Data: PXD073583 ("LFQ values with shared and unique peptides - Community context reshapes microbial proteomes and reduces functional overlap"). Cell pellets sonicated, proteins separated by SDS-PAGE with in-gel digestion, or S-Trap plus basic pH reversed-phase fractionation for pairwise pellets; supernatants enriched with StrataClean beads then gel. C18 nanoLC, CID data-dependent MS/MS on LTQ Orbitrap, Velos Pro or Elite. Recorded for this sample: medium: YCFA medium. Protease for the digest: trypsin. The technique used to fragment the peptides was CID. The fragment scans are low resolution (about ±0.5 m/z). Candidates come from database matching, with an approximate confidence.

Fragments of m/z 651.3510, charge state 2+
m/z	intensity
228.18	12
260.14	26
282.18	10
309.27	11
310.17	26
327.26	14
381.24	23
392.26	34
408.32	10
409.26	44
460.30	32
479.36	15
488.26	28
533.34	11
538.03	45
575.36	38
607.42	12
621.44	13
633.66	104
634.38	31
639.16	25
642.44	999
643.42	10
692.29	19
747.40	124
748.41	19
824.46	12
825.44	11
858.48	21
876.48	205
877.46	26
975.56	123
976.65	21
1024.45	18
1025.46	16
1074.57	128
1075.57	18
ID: QVVVETADAEIK
Reliability: 99%
Alternative assignments: none in contention
Mods: none
Formula: C56H96N14O21
Monoisotopic mass: 1300.6874 Da
Intensity explained: 85%
Bond coverage: 7 of 11
Residues whose order the peaks leave open: Q1-V2, T6-A7, A9-E10, I11-K12
Fragment ions: b2 (228.18), y2 (260.14), b3-NH3 (310.17), b3 (327.26), b4-H2O (408.32), b4-NH3 (409.26), y4 (460.30), y9++ (488.26), y10++ (538.03), y5 (575.36), precursor-H2O++ (642.44), y7 (747.40), y7 iso1 (748.41), b8-H2O (824.46), y8-H2O (858.48), y8 (876.48), y8 iso1 (877.46), y9 (975.56), y9 iso1 (976.65), y10 (1074.57), y10 iso1 (1075.57)